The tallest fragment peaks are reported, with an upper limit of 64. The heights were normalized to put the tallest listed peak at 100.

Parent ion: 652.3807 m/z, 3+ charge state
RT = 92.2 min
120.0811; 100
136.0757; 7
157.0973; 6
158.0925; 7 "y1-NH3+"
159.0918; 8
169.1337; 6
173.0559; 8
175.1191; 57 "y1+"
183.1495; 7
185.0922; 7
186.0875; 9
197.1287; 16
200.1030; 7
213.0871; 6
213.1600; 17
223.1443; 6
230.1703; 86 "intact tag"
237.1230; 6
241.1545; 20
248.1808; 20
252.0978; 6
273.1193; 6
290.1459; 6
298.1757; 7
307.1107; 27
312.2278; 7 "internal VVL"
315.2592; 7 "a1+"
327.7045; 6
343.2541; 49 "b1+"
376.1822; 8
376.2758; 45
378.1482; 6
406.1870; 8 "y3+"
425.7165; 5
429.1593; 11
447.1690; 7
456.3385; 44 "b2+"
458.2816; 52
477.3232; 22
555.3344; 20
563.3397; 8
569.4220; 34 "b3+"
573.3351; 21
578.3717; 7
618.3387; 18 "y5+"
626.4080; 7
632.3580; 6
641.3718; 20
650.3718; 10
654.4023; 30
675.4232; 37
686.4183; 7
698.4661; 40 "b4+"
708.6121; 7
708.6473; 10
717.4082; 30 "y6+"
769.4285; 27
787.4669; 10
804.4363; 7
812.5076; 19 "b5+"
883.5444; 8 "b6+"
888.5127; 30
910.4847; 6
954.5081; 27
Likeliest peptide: [TMT6plex]-LLLENAQQVVLVC[Carbamidomethyl]AR
Probability correct: 0.99
Modified residues: a TMT 6/10/11-plex tag on the N-terminus and carbamidomethylation on C13 | Molecular formula: C83[13C]4H152N23[15N]O24S | Explained intensity: 35% | Protein's organism: Mus musculus | Order not fixed by the main ion series: Q7-V9, L11-V12, C13-A14

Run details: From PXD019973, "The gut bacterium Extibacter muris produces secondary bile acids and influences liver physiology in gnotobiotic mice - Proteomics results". Material from Mus musculus was analysed. The sample: material: liver. Digested with trypsin. The instrument used was Q Exactive HF.